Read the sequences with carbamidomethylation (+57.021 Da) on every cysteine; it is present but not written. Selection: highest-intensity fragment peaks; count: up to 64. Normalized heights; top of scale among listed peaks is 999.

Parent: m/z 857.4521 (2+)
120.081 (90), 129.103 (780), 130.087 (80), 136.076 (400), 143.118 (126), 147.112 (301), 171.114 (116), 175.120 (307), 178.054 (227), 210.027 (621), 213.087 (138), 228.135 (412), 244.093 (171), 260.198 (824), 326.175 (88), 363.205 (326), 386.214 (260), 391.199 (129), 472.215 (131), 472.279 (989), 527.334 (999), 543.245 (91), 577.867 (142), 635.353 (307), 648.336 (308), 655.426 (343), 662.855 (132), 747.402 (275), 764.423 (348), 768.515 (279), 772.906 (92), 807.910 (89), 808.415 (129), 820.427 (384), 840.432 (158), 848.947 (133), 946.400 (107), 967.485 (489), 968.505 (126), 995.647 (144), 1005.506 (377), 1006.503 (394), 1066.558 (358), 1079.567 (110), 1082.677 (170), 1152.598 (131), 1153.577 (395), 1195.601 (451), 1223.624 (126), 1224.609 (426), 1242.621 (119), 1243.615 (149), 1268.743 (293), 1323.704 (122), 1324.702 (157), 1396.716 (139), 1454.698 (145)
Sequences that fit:
  VAGYKEVFGQYPDIK | 0.90
Molecular formula: C81H120N18O23; Intensity explained: 55%; Bonds covered: 12 of 14; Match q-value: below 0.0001; Neutral mass: 1712.890 Da
Fragment matches: [(120.08, "imm. F"), (129.10, "y1-H2O"), (130.09, "y1-NH3"), (136.08, "imm. Y"), (143.12, "a2"), (147.11, "y1"), (171.11, "b2"), (213.09, "int PD"), (228.14, "b3"), (260.20, "y2"), (326.18, "int PDI"), (363.21, "a4"), (391.20, "b4"), (472.28, "y4"), (648.34, "b6"), (747.40, "b7"), (807.91, "y14++"), (808.42, "y14++ M+1"), (820.43, "y7"), (848.95, "precursor-NH3++"), (967.49, "y8"), (1066.56, "y9"), (1079.57, "b10"), (1195.60, "y10"), (1224.61, "b11-H2O"), (1242.62, "b11"), (1243.62, "b11 M+1"), (1323.70, "y11"), (1324.70, "y11 M+1"), (1454.70, "b13")]

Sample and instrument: Cleavage enzyme: trypsin. Analysis was carried out on Q Exactive.